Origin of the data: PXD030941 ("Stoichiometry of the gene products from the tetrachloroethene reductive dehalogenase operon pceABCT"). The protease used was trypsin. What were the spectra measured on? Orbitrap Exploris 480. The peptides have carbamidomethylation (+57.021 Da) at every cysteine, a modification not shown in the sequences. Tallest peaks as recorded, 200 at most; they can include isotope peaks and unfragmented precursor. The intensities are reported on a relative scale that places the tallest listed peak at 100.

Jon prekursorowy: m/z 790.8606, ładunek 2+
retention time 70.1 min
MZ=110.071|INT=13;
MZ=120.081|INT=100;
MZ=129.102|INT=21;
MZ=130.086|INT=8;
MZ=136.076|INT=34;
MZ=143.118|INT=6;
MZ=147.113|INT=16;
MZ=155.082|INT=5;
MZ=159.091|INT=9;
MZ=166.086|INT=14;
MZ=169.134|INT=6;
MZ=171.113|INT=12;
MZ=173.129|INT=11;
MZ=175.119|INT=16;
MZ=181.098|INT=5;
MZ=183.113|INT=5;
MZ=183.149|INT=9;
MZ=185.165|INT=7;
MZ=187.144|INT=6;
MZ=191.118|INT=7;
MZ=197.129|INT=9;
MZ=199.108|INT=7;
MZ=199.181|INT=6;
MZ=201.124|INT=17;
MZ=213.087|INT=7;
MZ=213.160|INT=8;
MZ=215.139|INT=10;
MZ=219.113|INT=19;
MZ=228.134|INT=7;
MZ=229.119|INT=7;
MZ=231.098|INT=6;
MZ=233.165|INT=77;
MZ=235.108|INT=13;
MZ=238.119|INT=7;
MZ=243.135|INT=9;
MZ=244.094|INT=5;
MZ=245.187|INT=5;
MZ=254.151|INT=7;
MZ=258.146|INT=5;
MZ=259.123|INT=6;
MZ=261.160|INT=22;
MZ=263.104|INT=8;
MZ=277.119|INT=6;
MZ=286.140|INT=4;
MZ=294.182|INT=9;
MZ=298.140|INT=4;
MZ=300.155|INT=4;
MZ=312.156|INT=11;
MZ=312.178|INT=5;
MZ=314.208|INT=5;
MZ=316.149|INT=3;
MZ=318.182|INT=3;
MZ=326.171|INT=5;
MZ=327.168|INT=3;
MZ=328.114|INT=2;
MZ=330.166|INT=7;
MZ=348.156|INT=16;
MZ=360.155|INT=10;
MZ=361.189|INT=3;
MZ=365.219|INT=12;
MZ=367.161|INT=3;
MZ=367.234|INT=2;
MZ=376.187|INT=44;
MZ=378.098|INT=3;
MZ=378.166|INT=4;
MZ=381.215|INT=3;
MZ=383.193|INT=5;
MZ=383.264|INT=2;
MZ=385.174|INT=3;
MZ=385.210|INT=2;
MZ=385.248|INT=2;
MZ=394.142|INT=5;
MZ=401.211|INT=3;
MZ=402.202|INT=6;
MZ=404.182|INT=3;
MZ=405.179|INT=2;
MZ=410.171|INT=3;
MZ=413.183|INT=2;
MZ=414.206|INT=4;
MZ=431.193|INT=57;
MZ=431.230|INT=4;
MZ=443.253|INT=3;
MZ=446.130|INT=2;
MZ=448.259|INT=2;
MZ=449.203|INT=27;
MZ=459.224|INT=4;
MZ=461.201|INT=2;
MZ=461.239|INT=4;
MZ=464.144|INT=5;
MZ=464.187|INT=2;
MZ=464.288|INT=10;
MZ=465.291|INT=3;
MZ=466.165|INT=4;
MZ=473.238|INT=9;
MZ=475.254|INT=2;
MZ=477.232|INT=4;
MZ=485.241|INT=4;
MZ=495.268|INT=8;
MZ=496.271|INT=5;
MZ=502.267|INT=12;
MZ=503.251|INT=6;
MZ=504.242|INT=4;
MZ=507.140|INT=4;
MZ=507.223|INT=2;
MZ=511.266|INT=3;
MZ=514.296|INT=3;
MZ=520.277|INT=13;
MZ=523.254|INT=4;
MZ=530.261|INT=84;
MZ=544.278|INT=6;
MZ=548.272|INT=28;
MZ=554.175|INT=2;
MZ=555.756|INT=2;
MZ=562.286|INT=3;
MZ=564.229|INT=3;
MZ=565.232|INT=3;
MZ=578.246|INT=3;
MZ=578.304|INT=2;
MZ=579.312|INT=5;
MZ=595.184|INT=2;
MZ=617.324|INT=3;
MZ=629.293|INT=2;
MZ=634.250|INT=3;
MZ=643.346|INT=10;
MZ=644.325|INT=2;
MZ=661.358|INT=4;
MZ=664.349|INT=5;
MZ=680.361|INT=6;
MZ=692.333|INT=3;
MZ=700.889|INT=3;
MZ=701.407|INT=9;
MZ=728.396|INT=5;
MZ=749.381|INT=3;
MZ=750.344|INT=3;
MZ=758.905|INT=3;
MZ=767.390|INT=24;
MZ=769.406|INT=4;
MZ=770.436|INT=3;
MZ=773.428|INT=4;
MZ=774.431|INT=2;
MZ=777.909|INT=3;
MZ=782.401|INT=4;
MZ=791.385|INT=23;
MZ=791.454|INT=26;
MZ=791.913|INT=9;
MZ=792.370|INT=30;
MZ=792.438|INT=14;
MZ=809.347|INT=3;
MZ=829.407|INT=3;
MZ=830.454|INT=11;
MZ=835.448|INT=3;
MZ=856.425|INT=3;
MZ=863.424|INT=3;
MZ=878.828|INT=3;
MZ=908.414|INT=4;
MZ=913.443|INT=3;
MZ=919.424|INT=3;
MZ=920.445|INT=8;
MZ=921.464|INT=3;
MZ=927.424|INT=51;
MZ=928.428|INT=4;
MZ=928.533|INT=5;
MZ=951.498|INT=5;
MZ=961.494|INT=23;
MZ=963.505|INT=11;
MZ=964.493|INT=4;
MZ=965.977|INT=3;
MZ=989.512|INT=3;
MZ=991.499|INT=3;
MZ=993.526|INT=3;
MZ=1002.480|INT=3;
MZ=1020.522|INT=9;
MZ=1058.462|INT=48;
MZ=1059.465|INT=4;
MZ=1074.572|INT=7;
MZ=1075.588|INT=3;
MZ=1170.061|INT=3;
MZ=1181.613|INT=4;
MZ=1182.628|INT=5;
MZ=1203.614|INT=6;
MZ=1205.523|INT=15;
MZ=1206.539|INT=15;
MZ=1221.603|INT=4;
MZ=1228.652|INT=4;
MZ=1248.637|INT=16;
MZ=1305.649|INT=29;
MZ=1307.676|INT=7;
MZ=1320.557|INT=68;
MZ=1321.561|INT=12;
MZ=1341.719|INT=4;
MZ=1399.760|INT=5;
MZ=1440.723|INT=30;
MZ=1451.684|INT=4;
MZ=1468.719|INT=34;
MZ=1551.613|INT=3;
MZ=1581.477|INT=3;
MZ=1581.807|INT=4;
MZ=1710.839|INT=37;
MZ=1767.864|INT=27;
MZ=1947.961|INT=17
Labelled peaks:
| m/z | ion |
|---|---|
| 120.081 | immonium F |
| 129.102 | y1-H2O |
| 130.086 | y1-NH3 |
| 147.113 | y1 |
| 233.165 | a2 |
| 261.160 | b2 |
| 286.140 | int DVA |
| 294.182 | y2 |
| 298.140 | int TDV-H2O |
| 316.149 | int TDV |
| 318.182 | int VAF |
| 365.219 | y3 |
| 376.187 | b3 |
| 394.142 | int DFM |
| 464.144 | int CSTD |
| 464.288 | y4 |
| 465.291 | y4 isotope |
| 523.254 | b4 |
| 554.175 | int DFMC |
| 562.286 | y5-NH3 |
| 579.312 | y5 |
| 680.361 | y6 |
| 749.381 | y7-H2O |
| 767.390 | y7 |
| 927.424 | y8 |
| 928.428 | y8 isotope |
| 1058.462 | y9 |
| 1059.465 | y9 isotope |
| 1205.523 | y10 |
| 1320.557 | y11 |
| 1321.561 | y11 isotope |
Hits: {"FIDFMCSTDVAFK": "99%"}
Monoisotopic mass: 1579.7051 Da
Intensity explained: 31%
Cleavages seen: 11 of 12
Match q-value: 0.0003